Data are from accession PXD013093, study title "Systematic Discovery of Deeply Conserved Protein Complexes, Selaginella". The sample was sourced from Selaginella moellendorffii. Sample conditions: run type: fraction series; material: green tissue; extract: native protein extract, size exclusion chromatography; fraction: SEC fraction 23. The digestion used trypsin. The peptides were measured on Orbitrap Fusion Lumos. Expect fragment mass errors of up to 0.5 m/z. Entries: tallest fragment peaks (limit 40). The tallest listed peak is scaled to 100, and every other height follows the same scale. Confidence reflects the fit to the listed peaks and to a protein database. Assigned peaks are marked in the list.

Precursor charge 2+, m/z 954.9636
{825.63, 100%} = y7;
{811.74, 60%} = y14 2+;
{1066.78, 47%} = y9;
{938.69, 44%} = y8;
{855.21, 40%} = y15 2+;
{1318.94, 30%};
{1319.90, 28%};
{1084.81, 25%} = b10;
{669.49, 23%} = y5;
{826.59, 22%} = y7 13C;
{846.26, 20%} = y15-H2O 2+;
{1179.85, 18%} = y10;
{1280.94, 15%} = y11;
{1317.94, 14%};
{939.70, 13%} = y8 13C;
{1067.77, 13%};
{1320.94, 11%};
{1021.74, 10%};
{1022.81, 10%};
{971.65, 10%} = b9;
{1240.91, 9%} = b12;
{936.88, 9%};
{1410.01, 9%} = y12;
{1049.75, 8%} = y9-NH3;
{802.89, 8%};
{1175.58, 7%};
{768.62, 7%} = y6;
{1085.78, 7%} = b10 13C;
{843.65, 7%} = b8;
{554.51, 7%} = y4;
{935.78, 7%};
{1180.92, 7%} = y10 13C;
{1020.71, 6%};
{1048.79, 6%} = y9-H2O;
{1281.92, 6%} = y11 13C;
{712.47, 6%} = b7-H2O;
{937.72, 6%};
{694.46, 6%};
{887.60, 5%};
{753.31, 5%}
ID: ISSPDETLQIGVDESYR [99%]
PTMs: none
Elemental formula: C81H129N21O32
Theoretical neutral mass: 1907.9113 Da
Precursor error: +0.7 ppm
Matched intensity: 75%
Order taken from the database: I1-S2, P4-D5, E14-R17